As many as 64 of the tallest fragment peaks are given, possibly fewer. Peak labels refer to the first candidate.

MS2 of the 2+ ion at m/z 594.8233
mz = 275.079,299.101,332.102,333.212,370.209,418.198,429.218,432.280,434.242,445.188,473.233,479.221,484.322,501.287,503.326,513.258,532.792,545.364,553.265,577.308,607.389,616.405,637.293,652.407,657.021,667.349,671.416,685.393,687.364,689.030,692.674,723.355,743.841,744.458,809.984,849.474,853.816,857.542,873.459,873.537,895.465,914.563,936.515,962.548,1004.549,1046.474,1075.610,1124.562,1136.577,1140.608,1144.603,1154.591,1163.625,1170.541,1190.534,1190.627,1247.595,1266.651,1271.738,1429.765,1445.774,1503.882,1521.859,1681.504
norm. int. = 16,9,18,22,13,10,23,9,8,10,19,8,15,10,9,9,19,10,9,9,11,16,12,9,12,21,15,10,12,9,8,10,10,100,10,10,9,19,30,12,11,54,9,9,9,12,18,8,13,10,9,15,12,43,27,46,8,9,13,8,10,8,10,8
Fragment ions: {"333.212": "y3 +VSK", "432.280": "y4 +V", "545.364": "y5 +L", "616.405": "y6 +A", "744.458": "y8 +GA", "857.542": "y9 +I", "914.563": "y10 +G", "275.079": "b2 +NC[Carbamidomethyl]", "332.102": "b3 +G", "445.188": "b4 +I"}
Hits: {"NC[Carbamidomethyl]GIGAALVVSK": "confident, 99%"}
Mods: carbamidomethylation on C2; Formula: C50H89N15O16S; Calculated monoisotopic mass: 1187.6332 Da; Intensity explained: 28%; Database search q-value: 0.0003; Source protein: Trifunctional purine biosynthetic protein adenosine-3 (Gart, Q64737); Position in protein: 732-743; Precursor neutral mass: 1187.632 Da; Termini: one end was not made by the enzyme

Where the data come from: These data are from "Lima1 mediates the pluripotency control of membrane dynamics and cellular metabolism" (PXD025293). Taxonomy: Mus musculus. Recorded for this sample: treatment: proximity-dependent biotinylation of Lima1 interactors; extract: anti-biotin antibody enrichment of biotinylated peptides. Proteolysis was carried out with trypsin. What were the spectra measured on? timsTOF Pro. Multiply charged fragments may be listed at their singly charged m/z, since the data were charge-deconvoluted.